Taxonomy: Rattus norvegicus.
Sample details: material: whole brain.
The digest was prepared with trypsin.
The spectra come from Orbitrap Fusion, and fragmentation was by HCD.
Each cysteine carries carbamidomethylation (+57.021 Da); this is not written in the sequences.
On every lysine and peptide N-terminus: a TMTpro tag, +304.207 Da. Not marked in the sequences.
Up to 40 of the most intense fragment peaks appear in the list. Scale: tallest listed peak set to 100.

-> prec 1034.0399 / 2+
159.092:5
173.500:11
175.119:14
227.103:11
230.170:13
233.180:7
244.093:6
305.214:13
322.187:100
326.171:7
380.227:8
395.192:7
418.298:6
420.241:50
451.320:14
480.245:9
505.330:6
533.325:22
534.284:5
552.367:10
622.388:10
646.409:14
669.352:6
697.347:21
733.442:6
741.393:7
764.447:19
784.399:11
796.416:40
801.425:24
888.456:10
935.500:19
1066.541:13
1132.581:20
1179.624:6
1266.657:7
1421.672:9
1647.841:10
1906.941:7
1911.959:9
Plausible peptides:
#1 DLLSSDMISPPLGDFR	very high
Theoretical neutral mass: 2066.0679 Da
Precursor error: -1.3 ppm
Intensity explained: 61%
Bonds covered: 10 of 15
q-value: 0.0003
From protein: Cdc42 effector protein 2 (Cdc42ep2, Q5PQP4)
Protein positions: 23-38
Protein's organism: Rattus norvegicus
Measured neutral mass: 2066.065 Da
Order not fixed by the main ion series: S5-D6, P10-D14
Explained peaks: y1 (175.119), cleaved tag (305.214), y2 (322.187), b1 (420.241), int(PPLGD) (480.245), a2 (505.330), b2 (533.325), b3 (646.409), b4 (733.442), y7-NH3 (784.399), y7 (801.425), y8 (888.456), b6 (935.500), b7 (1066.541), y10 (1132.581), b8 (1179.624), b9 (1266.657), y13 (1421.672), y15 (1647.841)